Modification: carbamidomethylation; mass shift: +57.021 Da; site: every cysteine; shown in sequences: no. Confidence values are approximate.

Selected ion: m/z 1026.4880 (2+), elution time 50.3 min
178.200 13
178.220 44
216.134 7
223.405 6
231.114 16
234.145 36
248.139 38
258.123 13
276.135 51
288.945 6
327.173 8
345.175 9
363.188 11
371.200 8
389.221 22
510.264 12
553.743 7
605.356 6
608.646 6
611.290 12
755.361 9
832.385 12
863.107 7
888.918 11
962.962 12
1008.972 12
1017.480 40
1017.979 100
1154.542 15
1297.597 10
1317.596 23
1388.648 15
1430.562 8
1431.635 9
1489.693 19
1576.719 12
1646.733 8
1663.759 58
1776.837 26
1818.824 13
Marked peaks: 216.134 (y(2)-H2O); 234.145 (y(2)); 248.139 (a(2)); 258.123 (b(2)-H2O); 276.135 (b(2)); 345.175 (y(3)-H2O); 363.188 (y(3)); 389.221 (b(3)); 510.264 (y(4)); 755.361 (y(7)); 832.385 (y(15)^2); 888.918 (y(16)^2); 1017.480 (precursor-H2O^2); 1017.979 (precursor-NH3^2); 1154.542 (y(10)); 1297.597 (b(11)); 1317.596 (y(11)); 1388.648 (y(12)); 1489.693 (y(13)); 1576.719 (y(14)); 1646.733 (y(15)-NH3); 1663.759 (y(15)); 1776.837 (y(16)); 1818.824 (b(16))
Proposed sequence: QFISSTAYNREGSTFESK [firm]
Modifications: none | Chemical formula: C89H134N24O32 | Calculated mass: 2050.9596 Da | Mass error: +0.9 ppm | Explained intensity: 76% | Bonds covered: 11 of 17

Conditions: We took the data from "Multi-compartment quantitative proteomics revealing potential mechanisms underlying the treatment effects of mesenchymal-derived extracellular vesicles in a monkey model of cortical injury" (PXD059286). The sample analysed here came from Macaca mulatta. Recorded for this sample: material: depleted plasma; health: cortical injury of primary motor cortex; time: 14 days after injury (before second infusion). For digestion, trypsin was used. Data were collected with HCD fragmentation on Orbitrap Fusion Lumos.